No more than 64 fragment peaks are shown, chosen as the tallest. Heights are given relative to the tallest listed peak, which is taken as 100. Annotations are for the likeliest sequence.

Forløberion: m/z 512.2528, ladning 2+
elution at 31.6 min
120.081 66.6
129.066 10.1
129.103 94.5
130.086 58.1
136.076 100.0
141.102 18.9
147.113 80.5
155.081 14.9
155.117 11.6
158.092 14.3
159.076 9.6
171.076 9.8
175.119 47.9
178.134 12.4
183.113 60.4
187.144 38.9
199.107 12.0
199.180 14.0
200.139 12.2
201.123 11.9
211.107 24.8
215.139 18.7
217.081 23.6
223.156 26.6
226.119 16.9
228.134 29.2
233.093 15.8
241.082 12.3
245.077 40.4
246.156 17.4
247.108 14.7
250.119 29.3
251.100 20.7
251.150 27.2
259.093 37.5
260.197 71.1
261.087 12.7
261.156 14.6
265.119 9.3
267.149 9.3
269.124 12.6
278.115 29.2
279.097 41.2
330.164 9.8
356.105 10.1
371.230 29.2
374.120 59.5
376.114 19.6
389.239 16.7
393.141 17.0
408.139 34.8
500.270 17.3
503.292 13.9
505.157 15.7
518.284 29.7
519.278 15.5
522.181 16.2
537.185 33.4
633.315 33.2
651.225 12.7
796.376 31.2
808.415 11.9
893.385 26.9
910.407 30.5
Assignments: 147.113 -> y1, 260.197 -> y2, 389.239 -> y3, 518.284 -> y4, 633.315 -> y5, 796.376 -> y6, 910.407 -> y7, 228.134 -> b2, 129.103 -> y1-H2O, 130.086 -> y1-NH3, 371.230 -> y3-H2O, 500.270 -> y4-H2O, 893.385 -> y7-NH3, 211.107 -> b2-NH3, 200.139 -> a2, 374.120 -> internal DEE, 393.141 -> internal NYD, 408.139 -> internal YDE, 522.181 -> internal NYDE, 537.185 -> internal YDEE, 136.076 -> imm Y
Peptide candidates:
1. INYDEEIK [0.99]
Theoretical neutral mass: 1022.4920 Da
Cleavages seen: 7 of 7
Source protein: Glycosyl transferase (PMI3195, B4F151)
Observed mass: 1022.491 Da
Stretches of unproven order: none

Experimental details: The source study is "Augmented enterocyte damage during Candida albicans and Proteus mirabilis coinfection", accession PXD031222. Species listed for the study: Candida albicans and Proteus mirabilis HI4320. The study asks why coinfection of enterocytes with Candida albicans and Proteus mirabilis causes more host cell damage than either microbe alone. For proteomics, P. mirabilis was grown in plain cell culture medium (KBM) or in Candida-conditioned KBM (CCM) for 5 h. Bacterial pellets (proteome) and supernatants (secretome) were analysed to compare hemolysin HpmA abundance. For digestion, trypsin was used. What were the spectra measured on? Q Exactive HF.